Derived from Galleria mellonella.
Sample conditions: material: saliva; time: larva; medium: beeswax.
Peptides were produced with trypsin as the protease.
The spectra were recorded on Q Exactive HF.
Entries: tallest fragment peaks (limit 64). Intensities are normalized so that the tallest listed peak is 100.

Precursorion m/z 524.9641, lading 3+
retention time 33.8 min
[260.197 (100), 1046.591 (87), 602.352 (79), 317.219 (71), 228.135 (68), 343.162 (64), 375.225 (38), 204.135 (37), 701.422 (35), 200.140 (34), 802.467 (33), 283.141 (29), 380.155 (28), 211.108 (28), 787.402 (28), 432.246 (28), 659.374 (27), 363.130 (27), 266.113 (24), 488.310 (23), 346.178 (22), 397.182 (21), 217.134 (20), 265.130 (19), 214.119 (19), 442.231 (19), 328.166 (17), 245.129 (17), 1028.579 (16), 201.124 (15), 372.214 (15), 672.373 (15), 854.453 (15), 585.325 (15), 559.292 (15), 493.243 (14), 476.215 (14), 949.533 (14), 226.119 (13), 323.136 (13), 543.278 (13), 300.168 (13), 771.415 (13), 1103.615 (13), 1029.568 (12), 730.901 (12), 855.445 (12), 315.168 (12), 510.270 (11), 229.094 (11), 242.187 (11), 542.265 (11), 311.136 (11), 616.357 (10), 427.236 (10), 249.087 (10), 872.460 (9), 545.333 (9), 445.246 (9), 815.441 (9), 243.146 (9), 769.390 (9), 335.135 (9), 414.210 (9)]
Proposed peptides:
1. LNNK(cam)PFTVNIDIK (75%)
Observed mass: 1571.870 Da
Peak labels:
[260.197 (100) <y2+>, 1046.591 (87) <y9+>, 602.352 (79) <y5+>, 317.219 (71) <?>, 228.135 (68) <b2+>, 343.162 (64) <int. NID>, 375.225 (38) <y3+>, 204.135 (37) <?>, 701.422 (35) <y6+>, 200.140 (34) <a2+>, 802.467 (33) <y7+>, 283.141 (29) <?>, 380.155 (28) <?>, 211.108 (28) <b2-NH3+>, 787.402 (28) <?>, 432.246 (28) <?>, 659.374 (27) <?>, 363.130 (27) <?>, 266.113 (24) <?>, 488.310 (23) <y4+>, 346.178 (22) <int. PFT>, 397.182 (21) <?>, 217.134 (20) <int. PF-CO>, 265.130 (19) <?>, 214.119 (19) <int. VN>, 442.231 (19) <int. VNID>, 328.166 (17) <int. PFT-H2O>, 245.129 (17) <int. PF>, 1028.579 (16) <y9-H2O+>, 201.124 (15) <int. TV>, 372.214 (15) <?>, 672.373 (15) <int. PFTVNI>, 854.453 (15) <b7-H2O+>, 585.325 (15) <y5-NH3+>, 559.292 (15) <int. PFTVN>, 493.243 (14) <?>, 476.215 (14) <?>, 949.533 (14) <y8+>, 226.119 (13) <?>, 323.136 (13) <?>, 543.278 (13) <?>, 300.168 (13) <int. NK(cam)>, 771.415 (13) <b6+>, 1103.615 (13) <?>, 1029.568 (12) <y9-NH3+>, 730.901 (12) <?>, 855.445 (12) <b7-NH3+>, 315.168 (12) <int. TVN>, 510.270 (11) <b4-NH3+>, 229.094 (11) <int. NN>, 242.187 (11) <y2-H2O+>, 542.265 (11) <?>, 311.136 (11) <?>, 616.357 (10) <y10++>, 427.236 (10) <?>, 249.087 (10) <?>, 872.460 (9) <b7+>, 545.333 (9) <?>, 445.246 (9) <int. PFTV>, 815.441 (9) <?>, 243.146 (9) <?>, 769.390 (9) <?>, 335.135 (9) <?>, 414.210 (9) <int. NNK(cam)>]